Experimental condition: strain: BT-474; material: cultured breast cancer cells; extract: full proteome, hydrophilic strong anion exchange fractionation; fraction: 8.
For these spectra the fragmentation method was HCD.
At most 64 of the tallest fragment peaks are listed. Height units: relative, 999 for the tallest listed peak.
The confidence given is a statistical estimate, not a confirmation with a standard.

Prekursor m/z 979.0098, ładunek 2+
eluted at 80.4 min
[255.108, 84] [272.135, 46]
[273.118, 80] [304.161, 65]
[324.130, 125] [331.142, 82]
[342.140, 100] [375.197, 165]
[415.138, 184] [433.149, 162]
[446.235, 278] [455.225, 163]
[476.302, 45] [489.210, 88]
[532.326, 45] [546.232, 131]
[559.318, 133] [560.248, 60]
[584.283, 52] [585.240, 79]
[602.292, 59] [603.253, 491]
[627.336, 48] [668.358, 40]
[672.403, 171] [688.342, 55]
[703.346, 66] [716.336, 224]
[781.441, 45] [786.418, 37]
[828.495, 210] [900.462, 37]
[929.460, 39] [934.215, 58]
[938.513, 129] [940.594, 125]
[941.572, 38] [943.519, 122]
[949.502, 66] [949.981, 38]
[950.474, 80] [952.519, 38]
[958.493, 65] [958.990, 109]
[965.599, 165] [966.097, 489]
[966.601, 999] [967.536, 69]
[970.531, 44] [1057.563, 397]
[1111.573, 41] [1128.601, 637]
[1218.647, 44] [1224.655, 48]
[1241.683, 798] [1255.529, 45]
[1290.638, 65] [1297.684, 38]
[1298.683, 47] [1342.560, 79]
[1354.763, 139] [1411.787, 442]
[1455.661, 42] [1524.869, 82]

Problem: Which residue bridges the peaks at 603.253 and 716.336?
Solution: Difference 113.083, in line with leucine or isoleucine (L/I) (residue mass 113.084).

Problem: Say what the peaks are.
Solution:
304.161: y2
375.197: y3
446.235: y4
559.318: y5
672.403: y6
828.495: y8
943.519: y9
1057.563: y10
1128.601: y11
1241.683: y12
1354.763: y13
1411.787: y14
1524.869: y15
273.118: b3
433.149: b4
546.232: b5
603.253: b6
716.336: b7
900.462: b9
1111.573: y11-NH3
1224.655: y12-NH3
255.108: b3-H2O
415.138: b4-H2O
585.240: b6-H2O
688.342: a7
331.142: internal C(cam)LG

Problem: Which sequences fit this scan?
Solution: (carb)-AGTC(cam)LGILANDGVLLAAER (confidence 99%)

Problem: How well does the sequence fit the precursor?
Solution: The computed m/z is 979.0122; the error is therefore -2.5 ppm.

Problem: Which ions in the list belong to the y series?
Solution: y2, y3, y4, y5, y6, y8, y9, y10, y11, y12, y13, y14 and y15.